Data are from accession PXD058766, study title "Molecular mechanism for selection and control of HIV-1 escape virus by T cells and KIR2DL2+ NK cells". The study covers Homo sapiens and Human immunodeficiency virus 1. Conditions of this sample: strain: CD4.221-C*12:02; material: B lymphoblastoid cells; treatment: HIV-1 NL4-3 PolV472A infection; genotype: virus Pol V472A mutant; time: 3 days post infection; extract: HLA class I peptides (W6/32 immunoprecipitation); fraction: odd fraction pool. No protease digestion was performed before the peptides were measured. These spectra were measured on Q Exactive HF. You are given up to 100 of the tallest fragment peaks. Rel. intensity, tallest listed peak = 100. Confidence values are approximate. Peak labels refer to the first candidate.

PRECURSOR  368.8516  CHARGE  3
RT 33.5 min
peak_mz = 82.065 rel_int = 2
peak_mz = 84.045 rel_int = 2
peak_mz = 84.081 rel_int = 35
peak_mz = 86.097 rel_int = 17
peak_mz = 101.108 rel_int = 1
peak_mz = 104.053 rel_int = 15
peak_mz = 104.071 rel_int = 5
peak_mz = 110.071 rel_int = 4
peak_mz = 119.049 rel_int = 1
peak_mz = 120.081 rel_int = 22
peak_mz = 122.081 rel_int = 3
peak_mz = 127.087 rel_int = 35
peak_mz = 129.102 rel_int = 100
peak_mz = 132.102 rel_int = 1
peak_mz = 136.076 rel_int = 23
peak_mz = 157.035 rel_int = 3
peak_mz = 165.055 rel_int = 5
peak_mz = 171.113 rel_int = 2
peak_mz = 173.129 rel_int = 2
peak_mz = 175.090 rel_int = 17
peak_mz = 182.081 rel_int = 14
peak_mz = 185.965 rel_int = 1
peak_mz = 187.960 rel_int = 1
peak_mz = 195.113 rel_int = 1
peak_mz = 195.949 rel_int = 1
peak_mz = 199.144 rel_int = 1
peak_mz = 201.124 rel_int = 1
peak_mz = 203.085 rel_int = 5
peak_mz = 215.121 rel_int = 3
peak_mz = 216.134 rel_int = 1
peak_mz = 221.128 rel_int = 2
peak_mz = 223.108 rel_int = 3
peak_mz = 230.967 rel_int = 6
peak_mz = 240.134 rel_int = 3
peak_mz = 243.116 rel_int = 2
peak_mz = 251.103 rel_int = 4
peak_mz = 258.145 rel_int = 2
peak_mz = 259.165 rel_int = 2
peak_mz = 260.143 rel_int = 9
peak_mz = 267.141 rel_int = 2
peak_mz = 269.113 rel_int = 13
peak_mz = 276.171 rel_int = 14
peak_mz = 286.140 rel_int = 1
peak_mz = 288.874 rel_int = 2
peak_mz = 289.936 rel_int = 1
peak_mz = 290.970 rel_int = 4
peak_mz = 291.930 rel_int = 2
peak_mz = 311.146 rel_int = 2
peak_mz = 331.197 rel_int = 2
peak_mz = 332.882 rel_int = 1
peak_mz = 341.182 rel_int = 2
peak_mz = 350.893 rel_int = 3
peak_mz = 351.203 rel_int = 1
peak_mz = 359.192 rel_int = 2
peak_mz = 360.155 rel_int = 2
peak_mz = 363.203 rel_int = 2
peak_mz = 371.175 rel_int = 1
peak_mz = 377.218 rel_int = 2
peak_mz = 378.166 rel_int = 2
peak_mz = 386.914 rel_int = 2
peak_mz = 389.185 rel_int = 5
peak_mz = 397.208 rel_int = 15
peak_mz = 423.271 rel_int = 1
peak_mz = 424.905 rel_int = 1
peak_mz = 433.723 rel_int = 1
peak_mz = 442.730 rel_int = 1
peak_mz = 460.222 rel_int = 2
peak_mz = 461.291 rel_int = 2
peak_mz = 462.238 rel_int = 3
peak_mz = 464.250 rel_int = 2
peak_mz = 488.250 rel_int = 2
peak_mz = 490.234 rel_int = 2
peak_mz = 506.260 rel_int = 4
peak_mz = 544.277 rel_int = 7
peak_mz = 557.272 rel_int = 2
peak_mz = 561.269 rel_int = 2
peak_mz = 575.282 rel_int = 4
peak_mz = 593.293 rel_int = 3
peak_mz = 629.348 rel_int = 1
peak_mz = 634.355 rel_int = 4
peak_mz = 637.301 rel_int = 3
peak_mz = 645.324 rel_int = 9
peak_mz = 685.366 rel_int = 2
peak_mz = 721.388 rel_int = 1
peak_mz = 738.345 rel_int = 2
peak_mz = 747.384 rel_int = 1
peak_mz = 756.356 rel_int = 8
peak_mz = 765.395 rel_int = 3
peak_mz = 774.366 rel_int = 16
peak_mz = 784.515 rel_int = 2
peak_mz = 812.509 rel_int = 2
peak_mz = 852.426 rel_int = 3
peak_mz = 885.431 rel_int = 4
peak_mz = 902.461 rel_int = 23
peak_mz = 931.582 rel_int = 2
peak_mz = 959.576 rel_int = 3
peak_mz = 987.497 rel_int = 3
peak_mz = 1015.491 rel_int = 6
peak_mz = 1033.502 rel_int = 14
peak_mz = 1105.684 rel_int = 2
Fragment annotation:
mz,ion
182.081,y1 +Y
269.113,y2 +S
397.208,y3 +K
544.277,y4 +F
645.324,y5 +T
774.366,y6 +E
902.461,y7 +K
1033.502,y8 +M
203.085,b2 +AM
460.222,b4 +KE
561.269,b5 +T
462.238,b8++ +FKS
251.103,y2-H2O
756.356,y6-H2O
885.431,y7-NH3
442.730,y7-H2O++
1015.491,y8-H2O
175.090,a2
341.182,internal-KET-H2O
359.192,internal-KET
360.155,internal-ETF-H2O
363.203,internal-FKS
371.175,internal-MKE-H2O
377.218,internal-TFK
378.166,internal-ETF
389.185,internal-MKE
464.250,internal-TFKS
490.234,internal-MKET
506.260,internal-KETF
84.045,immonium E-H2O
84.081,immonium K-NH3
101.108,immonium K
104.053,immonium M
120.081,immonium F
136.076,immonium Y
Possible identities:
1. AMKETFKSY (prob. 99%)
Intensity explained: 48% | Bond coverage: 8 of 8 | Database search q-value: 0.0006 | From protein: Glutamine and serine-rich protein 1 (QSER1, Q2KHR3) | Position in protein: 1544-1552 | Organism: Homo sapiens | Measured neutral mass: 1103.533 Da